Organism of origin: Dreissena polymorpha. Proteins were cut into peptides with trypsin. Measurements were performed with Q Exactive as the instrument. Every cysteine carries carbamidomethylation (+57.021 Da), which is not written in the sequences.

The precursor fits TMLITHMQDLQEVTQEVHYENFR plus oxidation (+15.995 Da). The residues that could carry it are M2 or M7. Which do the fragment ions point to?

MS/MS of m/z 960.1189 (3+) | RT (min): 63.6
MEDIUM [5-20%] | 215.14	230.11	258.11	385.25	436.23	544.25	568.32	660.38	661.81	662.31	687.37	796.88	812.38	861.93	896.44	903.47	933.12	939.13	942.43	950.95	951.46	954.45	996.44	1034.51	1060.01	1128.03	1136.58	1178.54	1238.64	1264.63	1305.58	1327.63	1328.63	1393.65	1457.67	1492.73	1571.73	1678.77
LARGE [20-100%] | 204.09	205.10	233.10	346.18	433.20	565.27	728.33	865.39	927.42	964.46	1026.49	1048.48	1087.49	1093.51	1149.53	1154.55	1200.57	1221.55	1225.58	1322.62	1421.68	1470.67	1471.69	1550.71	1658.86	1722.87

M7 accounts for b2 at 233.10 and b3 at 346.18, which M2 cannot do. With the modification at M7, the peptide reads TMLITHM(+15.99)QDLQEVTQEVHYENFR.

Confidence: almost certain
Marked peaks:
m/z 205.10: a2
m/z 215.14: internal IT
m/z 230.11: internal TQ
m/z 233.10: b2
m/z 258.11: internal QE
m/z 346.18: b3
m/z 433.20: y6^2
m/z 436.23: y3
m/z 544.25: b9^2
m/z 565.27: y4
m/z 661.81: y10^2
m/z 662.31: y10^2 13C
m/z 728.33: y5
m/z 865.39: y6
m/z 896.44: y14^2
m/z 954.45: precursor-NH3^3
m/z 964.46: y7
m/z 1087.49: b9
m/z 1093.51: y8
m/z 1136.58: b10-CH4SO
m/z 1200.57: b10
m/z 1221.55: y9
m/z 1264.63: b11-CH4SO
m/z 1305.58: y10-NH3
m/z 1322.62: y10
m/z 1328.63: b11
m/z 1421.68: y11
m/z 1457.67: b12
m/z 1550.71: y12
m/z 1678.77: y13